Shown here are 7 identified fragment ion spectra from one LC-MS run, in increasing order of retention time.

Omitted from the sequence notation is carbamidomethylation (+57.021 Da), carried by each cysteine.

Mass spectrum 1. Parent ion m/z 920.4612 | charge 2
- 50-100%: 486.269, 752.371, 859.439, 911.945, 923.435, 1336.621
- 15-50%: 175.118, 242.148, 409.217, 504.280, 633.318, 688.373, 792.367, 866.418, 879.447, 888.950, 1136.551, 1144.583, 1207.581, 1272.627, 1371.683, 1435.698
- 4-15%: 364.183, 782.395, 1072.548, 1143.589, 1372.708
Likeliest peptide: EFKVEANVGNPM[Oxidation]VAYR
Confidence in the match: 99%
Cleavages seen: 10 of 15
Stretches of unproven order: E1-F2, N7-V8, P11-V13, A14-Y15
Matched peaks: 175.118 (y1); 409.217 (y3); 486.269 (b4-18); 504.280 (b4); 633.318 (b5); 688.373 (y6-64); 752.371 (y6); 782.395 (y14^2); 859.439 (y8-64); 866.418 (y7); 911.945 (prec-17^2); 923.435 (y8); 1072.548 (y10-64); 1136.551 (y10); 1143.589 (y11-64); 1207.581 (y11); 1272.627 (y12-64); 1336.621 (y12); 1435.698 (y13)

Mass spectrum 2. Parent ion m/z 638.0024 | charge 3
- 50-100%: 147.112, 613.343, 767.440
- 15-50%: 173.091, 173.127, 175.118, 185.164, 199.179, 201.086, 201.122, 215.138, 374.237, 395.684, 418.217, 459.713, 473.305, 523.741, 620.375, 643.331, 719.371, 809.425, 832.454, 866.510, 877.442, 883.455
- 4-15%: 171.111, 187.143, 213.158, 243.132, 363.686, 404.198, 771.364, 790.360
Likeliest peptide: FGGRPGAM[Oxidation]QQVFFVNLK
Confidence in the match: 99%
Cleavages seen: 10 of 16
Stretches of unproven order: F1-R4, P5-A7, N15-L16
Matched peaks: 147.112 (y1); 374.237 (y3); 395.684 (b8^2); 418.217 (b4); 459.713 (b9^2); 473.305 (y4); 523.741 (b10^2); 620.375 (y5); 643.331 (b7); 767.440 (y6); 790.360 (b8); 866.510 (y7)

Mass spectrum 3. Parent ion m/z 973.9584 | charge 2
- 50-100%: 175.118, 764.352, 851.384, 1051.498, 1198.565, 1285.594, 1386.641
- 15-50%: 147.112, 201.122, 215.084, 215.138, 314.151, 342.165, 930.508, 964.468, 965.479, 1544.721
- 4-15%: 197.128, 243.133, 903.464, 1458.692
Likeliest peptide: MTVASATSFSLSPEYAER
Confidence in the match: 99%
Cleavages seen: 9 of 17
Stretches of unproven order: M1-A4, S5-A6, P13-E17
Matched peaks: 175.118 (y1); 201.122 (internal TV); 215.084 (b2-18); 314.151 (b3-18); 764.352 (y6); 851.384 (y7); 964.468 (y8); 965.479 (y8 M+1); 1051.498 (y9); 1198.565 (y10); 1285.594 (y11); 1386.641 (y12); 1544.721 (y14)

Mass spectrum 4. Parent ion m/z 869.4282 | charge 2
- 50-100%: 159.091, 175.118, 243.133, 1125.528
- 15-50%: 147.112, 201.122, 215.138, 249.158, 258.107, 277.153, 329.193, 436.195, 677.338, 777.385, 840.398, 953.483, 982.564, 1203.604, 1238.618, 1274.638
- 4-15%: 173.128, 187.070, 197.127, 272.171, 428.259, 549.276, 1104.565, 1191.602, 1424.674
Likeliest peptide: LEAGELGDLYQICTR
Confidence in the match: 99%
Cleavages seen: 10 of 14
Stretches of unproven order: L1-E2, G4-E5, G7-D8, C13-T14
Matched peaks: 175.118 (y1); 187.070 (internal GE); 215.138 (a2); 243.133 (b2); 249.158 (internal LY-28); 258.107 (internal EAG); 277.153 (internal LY); 436.195 (y3); 549.276 (y4); 677.338 (y5); 840.398 (y6); 953.483 (y7); 1125.528 (y9); 1238.618 (y10); 1424.674 (y12)

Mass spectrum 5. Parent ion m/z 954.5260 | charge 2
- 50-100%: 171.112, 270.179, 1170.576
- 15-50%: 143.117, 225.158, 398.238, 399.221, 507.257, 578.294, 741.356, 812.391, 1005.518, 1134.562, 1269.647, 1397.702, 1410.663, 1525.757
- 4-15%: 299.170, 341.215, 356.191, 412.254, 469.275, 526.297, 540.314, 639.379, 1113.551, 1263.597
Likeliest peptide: VAVIGAGAVGSTLAYACVTK
Confidence in the match: 90%
Cleavages seen: 11 of 19
Stretches of unproven order: V1-A2, G5-A6, G7-A8, S11-L13, C17-K20
Matched peaks: 143.117 (a2); 171.112 (b2); 270.179 (b3); 299.170 (internal IGAG); 341.215 (internal AVIG); 507.257 (y4); 578.294 (y5); 639.379 (b8); 741.356 (y6); 812.391 (y7); 1113.551 (y10); 1170.576 (y11); 1269.647 (y12); 1397.702 (y14); 1525.757 (y16)
Probably mixed in: AVLDVFEEGTEASAATAVK, charge 2, m/z 954.48; its peaks: 399.221 (b4); 1005.518 (y11); 1134.562 (y12); 1263.597 (y13); 1410.663 (y14)

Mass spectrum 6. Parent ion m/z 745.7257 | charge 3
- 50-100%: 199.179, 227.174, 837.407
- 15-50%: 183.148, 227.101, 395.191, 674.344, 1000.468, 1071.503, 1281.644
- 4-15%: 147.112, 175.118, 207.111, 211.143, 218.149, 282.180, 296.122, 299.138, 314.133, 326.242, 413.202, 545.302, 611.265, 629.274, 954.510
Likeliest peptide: IIVPESVSEPLAYYENNVAK
Confidence in the match: 99%
Cleavages seen: 10 of 19
Stretches of unproven order: P4-E9, P10-L11, N16-V18
Matched peaks: 147.112 (y1); 183.148 (internal PL-28); 199.179 (a2); 211.143 (internal PL); 218.149 (y2); 227.101 (internal PE); 227.174 (b2); 282.180 (internal PLA); 296.122 (internal PES-18); 314.133 (internal PES); 326.242 (b3); 413.202 (internal VPES); 545.302 (y5); 629.274 (internal PESVSE); 674.344 (y6); 837.407 (y7); 954.510 (b9); 1000.468 (y8); 1071.503 (y9); 1281.644 (y11)

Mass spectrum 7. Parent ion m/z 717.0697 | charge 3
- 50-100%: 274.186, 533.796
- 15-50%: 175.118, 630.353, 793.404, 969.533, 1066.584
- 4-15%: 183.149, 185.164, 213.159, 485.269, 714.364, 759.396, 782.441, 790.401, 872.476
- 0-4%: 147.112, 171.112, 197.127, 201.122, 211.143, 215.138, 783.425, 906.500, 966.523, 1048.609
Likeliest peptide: VLINTGTTPSVPPIEGLADVR
Confidence in the match: 90%
Cleavages seen: 8 of 20
Stretches of unproven order: V1-L2, I3-V11, G16-D19
Matched peaks: 171.112 (internal GL); 175.118 (y1); 183.149 (internal PI-28); 185.164 (a2); 197.127 (internal VP); 211.143 (internal PI); 213.159 (b2); 274.186 (y2); 485.269 (y9^2); 533.796 (y10^2); 630.353 (y6); 759.396 (y7); 782.441 (b8-18); 783.425 (b8-17); 872.476 (y8); 966.523 (b10-18); 969.533 (y9); 1066.584 (y10)

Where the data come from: Protease used: trypsin. What were the spectra measured on? Q Exactive HF.